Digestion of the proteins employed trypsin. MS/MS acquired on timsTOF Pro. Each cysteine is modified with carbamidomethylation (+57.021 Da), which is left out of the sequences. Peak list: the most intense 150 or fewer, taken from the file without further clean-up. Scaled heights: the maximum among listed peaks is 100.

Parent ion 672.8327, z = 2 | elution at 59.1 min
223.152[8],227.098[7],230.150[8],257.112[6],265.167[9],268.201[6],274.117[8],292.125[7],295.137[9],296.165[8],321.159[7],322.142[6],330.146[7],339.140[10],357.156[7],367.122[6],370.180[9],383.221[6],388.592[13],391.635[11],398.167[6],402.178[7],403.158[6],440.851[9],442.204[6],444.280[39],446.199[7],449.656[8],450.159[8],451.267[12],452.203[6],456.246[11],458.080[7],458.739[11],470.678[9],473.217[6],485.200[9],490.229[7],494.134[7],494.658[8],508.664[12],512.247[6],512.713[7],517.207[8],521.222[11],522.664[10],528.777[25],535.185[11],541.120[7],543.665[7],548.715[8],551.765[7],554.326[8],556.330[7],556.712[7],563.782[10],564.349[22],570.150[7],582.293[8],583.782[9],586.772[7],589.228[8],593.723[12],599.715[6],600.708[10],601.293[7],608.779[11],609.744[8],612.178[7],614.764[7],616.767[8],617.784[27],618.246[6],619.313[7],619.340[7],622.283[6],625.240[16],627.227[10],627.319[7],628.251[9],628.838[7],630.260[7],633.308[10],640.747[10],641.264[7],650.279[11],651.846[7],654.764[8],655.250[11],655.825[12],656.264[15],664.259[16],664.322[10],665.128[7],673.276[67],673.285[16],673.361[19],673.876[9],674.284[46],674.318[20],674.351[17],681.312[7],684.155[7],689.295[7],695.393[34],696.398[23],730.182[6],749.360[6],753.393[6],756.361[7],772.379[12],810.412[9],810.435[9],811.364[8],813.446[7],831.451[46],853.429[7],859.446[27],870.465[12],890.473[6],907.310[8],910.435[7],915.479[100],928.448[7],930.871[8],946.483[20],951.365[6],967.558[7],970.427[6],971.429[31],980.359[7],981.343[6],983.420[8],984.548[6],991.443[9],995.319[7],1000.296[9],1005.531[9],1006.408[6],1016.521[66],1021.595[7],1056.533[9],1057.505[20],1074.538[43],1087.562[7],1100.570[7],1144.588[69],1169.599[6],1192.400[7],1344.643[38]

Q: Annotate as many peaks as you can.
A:
  321.159 y2-NH3
  322.142 int(TGY)
  451.267 y3
  564.349 y4
  622.283 a7
  650.279 b7
  664.322 precursor-NH3++
  695.393 y5
  696.398 y5 isotope
  915.479 y7
  1016.521 y8
  1087.562 y9
  1144.588 y10

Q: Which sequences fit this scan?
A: {"AEGATGYMLLYR": 0.99}

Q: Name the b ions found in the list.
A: b7.

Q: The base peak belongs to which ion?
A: m/z 915.479 is identified as y7, representing the last 7 residues (GYMLLYR), charge 1+.

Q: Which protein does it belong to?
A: Collagen alpha-1(XII) chain (A0A8C7QTA8, Oncorhynchus mykiss), residues 1484 to 1495 (shared; other genes: 8).